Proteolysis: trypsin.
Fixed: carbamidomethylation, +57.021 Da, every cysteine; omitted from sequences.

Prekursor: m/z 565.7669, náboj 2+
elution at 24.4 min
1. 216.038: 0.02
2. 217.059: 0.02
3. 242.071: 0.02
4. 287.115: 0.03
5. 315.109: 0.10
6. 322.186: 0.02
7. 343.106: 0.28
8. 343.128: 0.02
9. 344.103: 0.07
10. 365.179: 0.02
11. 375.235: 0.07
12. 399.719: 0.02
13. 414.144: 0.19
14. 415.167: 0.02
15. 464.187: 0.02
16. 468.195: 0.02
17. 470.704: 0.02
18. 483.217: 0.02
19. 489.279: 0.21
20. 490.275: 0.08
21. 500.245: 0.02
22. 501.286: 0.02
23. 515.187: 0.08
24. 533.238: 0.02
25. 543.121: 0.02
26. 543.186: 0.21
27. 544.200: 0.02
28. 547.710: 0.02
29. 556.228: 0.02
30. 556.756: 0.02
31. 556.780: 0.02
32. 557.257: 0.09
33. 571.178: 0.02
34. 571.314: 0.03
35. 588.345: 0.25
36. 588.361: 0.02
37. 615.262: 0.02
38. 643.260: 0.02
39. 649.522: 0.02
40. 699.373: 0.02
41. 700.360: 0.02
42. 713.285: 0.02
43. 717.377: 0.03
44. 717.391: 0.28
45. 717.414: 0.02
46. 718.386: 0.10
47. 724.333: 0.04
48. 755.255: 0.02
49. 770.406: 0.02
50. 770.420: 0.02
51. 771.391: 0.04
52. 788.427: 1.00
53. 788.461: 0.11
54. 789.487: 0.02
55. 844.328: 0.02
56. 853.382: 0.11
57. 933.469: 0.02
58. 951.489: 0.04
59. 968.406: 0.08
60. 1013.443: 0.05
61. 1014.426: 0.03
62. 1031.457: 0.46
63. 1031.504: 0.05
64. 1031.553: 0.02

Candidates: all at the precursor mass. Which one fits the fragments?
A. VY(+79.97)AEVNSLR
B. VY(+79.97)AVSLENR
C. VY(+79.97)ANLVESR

Candidate A.

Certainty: almost certain, 99%
Marked peaks:
ion	m/z
a2	315.109
b2	343.106
y3	375.235
b3	414.144
y4	489.279
a4	515.187
b4	543.186
precursor-H2O++	556.756
precursor-NH3++	557.257
y5-NH3	571.314
y5	588.345
y6-H2O	699.373
y6-NH3	700.360
y6	717.391
y7-H2O	770.420
y7	788.427
y8-H2O	1013.443
y8-NH3	1014.426
y8	1031.457